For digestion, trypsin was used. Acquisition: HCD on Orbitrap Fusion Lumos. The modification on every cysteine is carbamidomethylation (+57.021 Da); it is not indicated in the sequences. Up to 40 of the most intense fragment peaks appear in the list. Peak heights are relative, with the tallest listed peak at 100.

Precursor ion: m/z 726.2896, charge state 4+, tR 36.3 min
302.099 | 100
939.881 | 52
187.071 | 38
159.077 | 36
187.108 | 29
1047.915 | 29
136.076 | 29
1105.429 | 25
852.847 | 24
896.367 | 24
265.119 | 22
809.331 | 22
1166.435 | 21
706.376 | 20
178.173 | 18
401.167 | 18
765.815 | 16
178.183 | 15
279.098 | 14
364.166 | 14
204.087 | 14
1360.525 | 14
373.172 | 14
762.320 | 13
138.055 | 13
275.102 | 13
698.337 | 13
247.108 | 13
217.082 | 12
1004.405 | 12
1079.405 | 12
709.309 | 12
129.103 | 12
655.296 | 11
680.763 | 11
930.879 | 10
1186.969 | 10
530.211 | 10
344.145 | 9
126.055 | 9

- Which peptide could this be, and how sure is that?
  1. DADVEYDSESSSSGLGHSSDDSSSHGCK | very strong, 99%

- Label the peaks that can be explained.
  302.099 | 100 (b(3))
939.881 | 52 (y(19)^2)
187.071 | 38 (b(2))
159.077 | 36 (a(2))
187.108 | 29 (unknown)
1047.915 | 29 (y(21)^2)
136.076 | 29 (imm(Y))
1105.429 | 25 (y(22)^2)
852.847 | 24 (y(17)^2)
896.367 | 24 (y(18)^2)
265.119 | 22 (unknown)
809.331 | 22 (y(16)^2)
1166.435 | 21 (y(11))
706.376 | 20 (unknown)
178.173 | 18 (unknown)
401.167 | 18 (b(4))
765.815 | 16 (y(15)^2)
178.183 | 15 (unknown)
279.098 | 14 (internal YD)
364.166 | 14 (y(3))
204.087 | 14 (unknown)
1360.525 | 14 (y(13))
373.172 | 14 (a(4))
762.320 | 13 (y(7))
138.055 | 13 (unknown)
275.102 | 13 (unknown)
698.337 | 13 (unknown)
247.108 | 13 (unknown)
217.082 | 12 (internal SE)
1004.405 | 12 (y(20)^2)
1079.405 | 12 (y(10))
709.309 | 12 (unknown)
129.103 | 12 (y(1)-H2O)
655.296 | 11 (unknown)
680.763 | 11 (y(13)^2)
930.879 | 10 (y(19)-H2O^2)
1186.969 | 10 (y(23)^2)
530.211 | 10 (b(5))
344.145 | 9 (internal DVE)
126.055 | 9 (unknown)

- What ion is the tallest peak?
  The peak at m/z 302.099 belongs to b(3), i.e. the first 3 residues (DAD), charge 1+.

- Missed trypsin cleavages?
  There are none.